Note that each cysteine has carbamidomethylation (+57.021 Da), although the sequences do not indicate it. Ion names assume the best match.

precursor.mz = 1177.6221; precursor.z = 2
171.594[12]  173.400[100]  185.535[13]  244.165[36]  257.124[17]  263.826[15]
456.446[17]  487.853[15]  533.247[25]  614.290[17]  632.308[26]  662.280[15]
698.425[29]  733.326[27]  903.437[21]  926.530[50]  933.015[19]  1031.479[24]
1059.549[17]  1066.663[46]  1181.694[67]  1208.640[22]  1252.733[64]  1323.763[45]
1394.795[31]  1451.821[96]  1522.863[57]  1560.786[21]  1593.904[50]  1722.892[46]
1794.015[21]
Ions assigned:
y2 +PK	244.17
y7	698.43
y11	1066.66
y12 +N(deam)	1181.69
y13 +A	1252.73
y14 +A	1323.76
y15 +A	1394.80
y16 +G	1451.82
y17 +A	1522.86
y18 +A	1593.90
y21++ +AAE	933.02
b7	632.31
b10 +EAA	903.44
b12 +GA	1031.48
b7-H2O	614.29
Leading candidate: VVGSM(ox)AAEAAGAAAN(deam)GLVVANGVIPK [90%]
Elemental formula: C101H172N28O34S
Theoretical neutral mass: 2353.2311 Da
Bond coverage: 12 of 25
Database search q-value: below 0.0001
Protein's organism: Ferrimicrobium acidiphilum
Measured neutral mass: 2353.230 Da
Residues whose order the peaks leave open: V1-M5, G16-V19, A20-I24, P25-K26

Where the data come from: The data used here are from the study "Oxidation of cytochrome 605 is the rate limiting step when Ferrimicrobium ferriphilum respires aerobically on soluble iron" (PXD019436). Sample organism: Ferrimicrobium acidiphilum DSM 19497. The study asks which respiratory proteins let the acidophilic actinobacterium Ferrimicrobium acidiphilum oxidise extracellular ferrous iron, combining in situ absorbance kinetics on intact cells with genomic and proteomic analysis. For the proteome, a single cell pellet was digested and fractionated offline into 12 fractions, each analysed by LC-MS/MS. Experimental condition: run type: fraction series; strain: DSM 19497; material: cells; fraction: basic reverse phase fraction 10. The peptides come from proteins digested with trypsin. Acquired on Orbitrap Fusion with HCD.